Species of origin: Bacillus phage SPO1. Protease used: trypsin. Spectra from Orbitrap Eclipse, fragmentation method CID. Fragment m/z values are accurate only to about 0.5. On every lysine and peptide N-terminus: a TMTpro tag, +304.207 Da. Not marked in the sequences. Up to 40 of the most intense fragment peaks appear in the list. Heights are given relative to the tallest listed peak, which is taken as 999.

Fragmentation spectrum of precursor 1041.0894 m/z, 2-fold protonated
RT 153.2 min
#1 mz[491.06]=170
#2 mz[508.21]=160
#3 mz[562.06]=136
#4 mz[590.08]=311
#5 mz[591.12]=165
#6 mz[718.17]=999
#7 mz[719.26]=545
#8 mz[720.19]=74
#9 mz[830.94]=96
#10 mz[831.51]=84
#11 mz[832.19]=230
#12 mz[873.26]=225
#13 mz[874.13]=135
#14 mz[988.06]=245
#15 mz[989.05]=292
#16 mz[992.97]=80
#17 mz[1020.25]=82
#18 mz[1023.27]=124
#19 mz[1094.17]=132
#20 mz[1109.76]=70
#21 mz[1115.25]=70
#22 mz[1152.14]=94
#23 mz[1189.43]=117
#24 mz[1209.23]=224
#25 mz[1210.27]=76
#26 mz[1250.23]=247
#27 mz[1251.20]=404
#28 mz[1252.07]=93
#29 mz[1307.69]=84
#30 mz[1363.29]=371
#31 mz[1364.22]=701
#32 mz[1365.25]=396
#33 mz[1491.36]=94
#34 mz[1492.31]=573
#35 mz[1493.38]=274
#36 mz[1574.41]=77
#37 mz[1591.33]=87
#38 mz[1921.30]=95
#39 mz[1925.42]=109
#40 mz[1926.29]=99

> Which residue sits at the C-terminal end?
K = lysine.

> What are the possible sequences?
GEVPADDYVLPIGK (very high, 99%)

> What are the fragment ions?
y2 +GK (508.21) | y4 +PI (718.17) | y5 +L (831.51) | y11 (1491.36) | b2 +GE (491.06) | b3 +V (590.08) | b6 +PAD (873.26) | b7 +D (988.06) | b9 +YV (1250.23) | b10 +L (1363.29) | a3 (562.06) | y4 13C (719.26) | b6 13C (874.13)

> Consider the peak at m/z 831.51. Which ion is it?
The identity of the m/z 831.51 peak is y5: the last 5 residues (LPIGK), charge 1+.